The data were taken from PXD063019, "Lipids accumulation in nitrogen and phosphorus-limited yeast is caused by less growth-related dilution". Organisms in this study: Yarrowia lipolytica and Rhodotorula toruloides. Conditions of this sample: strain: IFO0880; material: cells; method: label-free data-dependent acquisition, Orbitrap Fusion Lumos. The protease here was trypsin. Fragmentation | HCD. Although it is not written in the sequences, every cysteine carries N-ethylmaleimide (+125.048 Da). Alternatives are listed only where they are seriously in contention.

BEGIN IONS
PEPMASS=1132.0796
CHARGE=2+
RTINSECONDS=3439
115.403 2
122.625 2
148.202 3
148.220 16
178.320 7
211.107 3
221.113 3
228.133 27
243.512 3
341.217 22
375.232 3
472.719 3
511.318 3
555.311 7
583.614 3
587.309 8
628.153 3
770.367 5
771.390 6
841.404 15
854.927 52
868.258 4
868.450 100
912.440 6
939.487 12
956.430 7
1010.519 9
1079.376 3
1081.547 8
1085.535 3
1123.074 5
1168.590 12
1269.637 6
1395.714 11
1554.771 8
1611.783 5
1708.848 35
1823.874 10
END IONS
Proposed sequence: VQLVDPGPSTTSAAAPPSPDLSR
Conf.: 99%
Close rivals: n/a
Modified residues: none
Monoisotopic mass: 2262.1492 Da
Precursor error: -2.0 ppm
Bond coverage: 15 of 22
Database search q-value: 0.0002
Observed mass: 2262.145 Da
Order not shown by the fragments: V1-Q2, P8-T10, P17-S18, P19-D20, L21-R23
Ions assigned: 868.450 (y_8+), 854.927 (y_18++), 1708.848 (y_18+), 228.133 (b_2+), 341.217 (b_3+), 939.487 (y_9+), 1168.590 (y_12+), 1395.714 (b_15+), 1823.874 (y_19+), 1010.519 (y_10+), 1081.547 (y_11+), 1554.771 (y_16+), 587.309 (y_5+), 555.311 (b_5+), 771.390 (y_7+), 912.440 (y_19++), 1269.637 (y_13+), 1123.074 (p-H2O++), 1611.783 (y_17+), 375.232 (y_3+), 211.107 (b_2-NH3+)